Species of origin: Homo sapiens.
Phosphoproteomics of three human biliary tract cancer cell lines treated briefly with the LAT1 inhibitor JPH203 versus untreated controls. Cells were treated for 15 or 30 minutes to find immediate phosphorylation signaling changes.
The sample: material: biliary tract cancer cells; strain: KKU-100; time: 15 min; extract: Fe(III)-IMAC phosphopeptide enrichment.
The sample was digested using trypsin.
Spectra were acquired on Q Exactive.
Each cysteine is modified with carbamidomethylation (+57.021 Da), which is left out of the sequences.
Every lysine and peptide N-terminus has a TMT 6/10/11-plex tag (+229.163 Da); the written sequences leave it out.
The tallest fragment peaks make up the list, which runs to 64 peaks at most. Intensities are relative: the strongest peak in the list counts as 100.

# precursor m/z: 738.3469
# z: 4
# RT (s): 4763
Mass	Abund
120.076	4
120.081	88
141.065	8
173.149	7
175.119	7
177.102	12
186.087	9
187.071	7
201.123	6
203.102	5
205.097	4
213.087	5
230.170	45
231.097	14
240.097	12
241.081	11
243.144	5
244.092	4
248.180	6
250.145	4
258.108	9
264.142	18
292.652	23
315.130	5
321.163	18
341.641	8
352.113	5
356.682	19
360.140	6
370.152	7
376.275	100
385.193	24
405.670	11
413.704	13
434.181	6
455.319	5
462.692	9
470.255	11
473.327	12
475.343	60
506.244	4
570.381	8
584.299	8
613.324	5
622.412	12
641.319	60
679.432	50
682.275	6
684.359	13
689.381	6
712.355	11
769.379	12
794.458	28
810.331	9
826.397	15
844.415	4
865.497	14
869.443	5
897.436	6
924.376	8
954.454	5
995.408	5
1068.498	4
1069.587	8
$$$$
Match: GGGS(+79.97)GGGAGGAGGGVTEEQEGFADGFVK
P(correct): 0.99
Modifications: phosphorylation on S4
Share of listed intensity explained: 71%
Cleavages seen: 11 of 27
Taxon: Homo sapiens
Precursor neutral mass: 2949.358 Da
Order not fixed by the main ion series: G1-G6, G7-A8, G12-E20, G21-F22
Matched peaks: 376.275 -> y1 +K, 475.343 -> y2 +V, 622.412 -> y3 +F, 679.432 -> y4 +G, 794.458 -> y5 +D, 865.497 -> y6 +A, 1069.587 -> y8 +GF, 682.275 -> b6, 810.331 -> b8 +GA, 924.376 -> b10 +GG, 995.408 -> b11 +A, 470.255 -> b4-H3PO4, 584.299 -> b6-H3PO4, 641.319 -> b7-H3PO4, 712.355 -> b8-H3PO4, 769.379 -> b9-H3PO4, 826.397 -> b10-H3PO4, 897.436 -> b11-H3PO4, 954.454 -> b12-H3PO4, 1068.498 -> b14-H3PO4, 177.102 -> internal-GF-CO, 186.087 -> internal-GGA, 187.071 -> internal-EG, 201.123 -> internal-VT, 203.102 -> internal-TE-CO, 205.097 -> internal-GF, 213.087 -> internal-TE-H2O, 231.097 -> internal-TE, 240.097 -> internal-EQ-H2O, 244.092 -> internal-ADG, 258.108 -> internal-EQ, 315.130 -> internal-QEG, 360.140 -> internal-TEE, 120.081 -> F immonium, 230.170 -> whole tag